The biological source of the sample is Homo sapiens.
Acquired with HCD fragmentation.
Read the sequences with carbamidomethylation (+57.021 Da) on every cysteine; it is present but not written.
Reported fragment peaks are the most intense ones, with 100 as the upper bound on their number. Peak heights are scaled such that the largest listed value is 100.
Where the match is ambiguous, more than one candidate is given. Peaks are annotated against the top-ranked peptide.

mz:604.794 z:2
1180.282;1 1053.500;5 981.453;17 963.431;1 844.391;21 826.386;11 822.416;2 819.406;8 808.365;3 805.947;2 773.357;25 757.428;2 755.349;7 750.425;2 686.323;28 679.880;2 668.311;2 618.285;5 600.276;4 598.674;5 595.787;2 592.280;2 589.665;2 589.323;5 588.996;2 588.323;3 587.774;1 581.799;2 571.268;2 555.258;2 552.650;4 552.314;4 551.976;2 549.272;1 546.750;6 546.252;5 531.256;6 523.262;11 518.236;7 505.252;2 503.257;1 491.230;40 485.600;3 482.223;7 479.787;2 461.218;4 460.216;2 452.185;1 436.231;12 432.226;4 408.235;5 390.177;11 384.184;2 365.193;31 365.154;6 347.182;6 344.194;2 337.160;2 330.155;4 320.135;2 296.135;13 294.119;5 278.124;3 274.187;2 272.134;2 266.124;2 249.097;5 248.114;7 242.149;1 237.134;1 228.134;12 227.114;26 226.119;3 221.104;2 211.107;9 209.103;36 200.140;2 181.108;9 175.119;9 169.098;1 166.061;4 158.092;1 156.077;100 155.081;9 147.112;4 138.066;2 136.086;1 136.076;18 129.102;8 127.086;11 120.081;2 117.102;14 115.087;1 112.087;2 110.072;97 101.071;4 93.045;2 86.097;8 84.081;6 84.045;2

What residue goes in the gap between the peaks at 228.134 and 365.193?
They sit 137.059 apart, and that matches histidine (H) (residue mass 137.059).

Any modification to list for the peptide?
No.

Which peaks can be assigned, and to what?
84.045  imm(Q-NH3)
101.071  imm(Q)
110.072  imm(H)
136.076  imm(Y)
138.066  y(1)-H2O
156.077  y(1)
169.098  int. PA
200.140  a(2)
209.103  y(2)-H2O
211.107  b(2)-NH3
226.119  int. PAG
227.114  y(2)
228.134  b(2)
266.124  int. QH
278.124  int. HAS-H2O
296.135  int. HAS
337.160  int. QHA
347.182  b(3)-H2O
365.193  b(3)
390.177  y(3)
408.235  a(4)
436.231  b(4)
460.216  int. PAGAY
461.218  y(4)
482.223  y(10)-H2O++
491.230  y(10)++
505.252  b(5)-H2O
518.236  y(5)
523.262  b(5)
531.256  int. PAGAYA
546.252  y(11)-H2O++
546.750  y(11)-NH3++
555.258  y(11)++
595.787  parent-H2O++
686.323  y(7)
755.349  y(8)-H2O
773.357  y(8)
819.406  b(9)
826.386  y(9)-H2O
844.391  y(9)
981.453  y(10)
1053.500  b(11)

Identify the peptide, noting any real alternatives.
VQHASPAGAYAH [0.99]

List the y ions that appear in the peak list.
y1, y2, y3, y4, y5, y7, y8, y9, y10 and y11.

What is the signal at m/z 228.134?
Ion: b(2). m/z: 228.134. Corresponds to the first 2 residues (VQ), charge 1+.

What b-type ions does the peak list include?
b2, b3, b4, b5, b9 and b11.